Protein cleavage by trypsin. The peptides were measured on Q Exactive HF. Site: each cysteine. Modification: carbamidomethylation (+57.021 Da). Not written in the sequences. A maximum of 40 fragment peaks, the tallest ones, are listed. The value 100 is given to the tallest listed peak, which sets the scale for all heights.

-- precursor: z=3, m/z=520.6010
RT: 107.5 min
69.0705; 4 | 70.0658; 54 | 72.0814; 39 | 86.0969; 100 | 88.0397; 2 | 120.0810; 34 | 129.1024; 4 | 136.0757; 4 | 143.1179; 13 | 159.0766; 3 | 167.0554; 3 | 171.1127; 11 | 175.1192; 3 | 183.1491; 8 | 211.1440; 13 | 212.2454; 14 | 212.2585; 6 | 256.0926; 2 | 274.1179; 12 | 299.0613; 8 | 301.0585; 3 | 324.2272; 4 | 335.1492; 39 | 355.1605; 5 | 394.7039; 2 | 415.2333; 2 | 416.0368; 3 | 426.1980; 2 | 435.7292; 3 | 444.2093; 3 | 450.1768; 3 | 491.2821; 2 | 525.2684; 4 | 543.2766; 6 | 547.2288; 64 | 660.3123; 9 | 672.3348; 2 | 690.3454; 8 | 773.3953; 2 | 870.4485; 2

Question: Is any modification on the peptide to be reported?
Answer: Negative.

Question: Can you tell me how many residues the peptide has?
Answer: Residue count: 14.

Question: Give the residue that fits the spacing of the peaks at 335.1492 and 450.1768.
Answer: Observed difference: 115.0276. Matching residue: aspartate (D). Residue mass: 115.0269.

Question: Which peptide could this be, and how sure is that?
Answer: VADASVFPLIPDCR (confident)

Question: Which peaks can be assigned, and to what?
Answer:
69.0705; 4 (none) | 70.0658; 54 (imm(P)) | 72.0814; 39 (imm(V)) | 86.0969; 100 (imm(L/I)) | 88.0397; 2 (imm(D)) | 120.0810; 34 (imm(F)) | 129.1024; 4 (none) | 136.0757; 4 (none) | 143.1179; 13 (a2+) | 159.0766; 3 (AS internal) | 167.0554; 3 (none) | 171.1127; 11 (b2+) | 175.1192; 3 (y1+) | 183.1491; 8 (PL-CO internal) | 211.1440; 13 (PL internal) | 212.2454; 14 (none) | 212.2585; 6 (none) | 256.0926; 2 (none) | 274.1179; 12 (y4++) | 299.0613; 8 (none) | 301.0585; 3 (none) | 324.2272; 4 (PLI internal) | 335.1492; 39 (y2+) | 355.1605; 5 (none) | 394.7039; 2 (none) | 415.2333; 2 (none) | 416.0368; 3 (none) | 426.1980; 2 (b5-H2O+) | 435.7292; 3 (y7++) | 444.2093; 3 (b5+) | 450.1768; 3 (y3+) | 491.2821; 2 (none) | 525.2684; 4 (b6-H2O+) | 543.2766; 6 (b6+) | 547.2288; 64 (y4+) | 660.3123; 9 (y5+) | 672.3348; 2 (b7-H2O+) | 690.3454; 8 (b7+) | 773.3953; 2 (y6+) | 870.4485; 2 (y7+)